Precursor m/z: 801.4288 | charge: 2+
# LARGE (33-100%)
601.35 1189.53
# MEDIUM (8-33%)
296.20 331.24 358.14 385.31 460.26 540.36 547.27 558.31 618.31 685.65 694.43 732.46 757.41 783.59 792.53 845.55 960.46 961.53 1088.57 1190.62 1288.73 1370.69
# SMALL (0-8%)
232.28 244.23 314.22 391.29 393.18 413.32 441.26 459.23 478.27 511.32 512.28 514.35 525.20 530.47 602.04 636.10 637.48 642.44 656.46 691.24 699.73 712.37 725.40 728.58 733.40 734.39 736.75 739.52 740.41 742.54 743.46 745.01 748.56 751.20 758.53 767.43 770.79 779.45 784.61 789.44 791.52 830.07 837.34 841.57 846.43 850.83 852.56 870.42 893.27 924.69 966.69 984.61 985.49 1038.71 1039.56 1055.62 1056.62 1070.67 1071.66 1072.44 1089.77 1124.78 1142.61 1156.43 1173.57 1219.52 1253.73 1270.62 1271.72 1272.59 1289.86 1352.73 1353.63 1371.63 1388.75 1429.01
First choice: ITVVTQDLNASEVGR (near certain, 99%)
Elemental formula: C67H116N20O25
Mass error: +0.6 ppm
Matched intensity: 60%
Protein match: Inosineuridine preferring nucleoside hydrolase family protein (ACA1_097550, L8GJS6)
Precursor neutral mass: 1600.843 Da
Residues the ladder does not order: I1-T2, G14-R15
Peak annotations: y2 232.28, y3 331.24, y4 460.26, y5 547.27, y6 618.31, y7 732.46, y8 845.55, y9 960.46, y10 1088.57, y11 1189.53, y12 1288.73, y13^2 694.43, b4 413.32, b5 514.35, b6 642.44, b7 757.41, b8 870.42, b9 984.61, b10 1055.62, b11 1142.61, b13 1370.69, y6-NH3 601.35, y12-H2O 1270.62, b3-H2O 296.20, b8-H2O 852.56, b12-H2O 1253.73, b13-H2O 1352.73, a4 385.31, p-H2O^2 792.53, y7 iso1 733.40, b7 iso1 758.53, y8 iso1 846.43, y9 iso1 961.53, b9 iso1 985.49, b10 iso1 1056.62, y11 iso1 1190.62, y12 iso1 1289.86, b13 iso1 1371.63

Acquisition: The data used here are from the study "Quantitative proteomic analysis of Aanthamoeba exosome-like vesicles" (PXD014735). The analysed material came from Acanthamoeba castellanii. Sample details: strain: ATCC 30010; material: extracellular vesicles from culture supernatant; medium: PYG medium (proteose peptone yeast extract glucose); extract: exosome-like vesicle protein, trypsin digest, desalted. Proteins were subjected to digestion with trypsin. Peptides were fragmented with CID and the spectra were recorded on LTQ Orbitrap. Fragment m/z values are accurate only to about 0.5.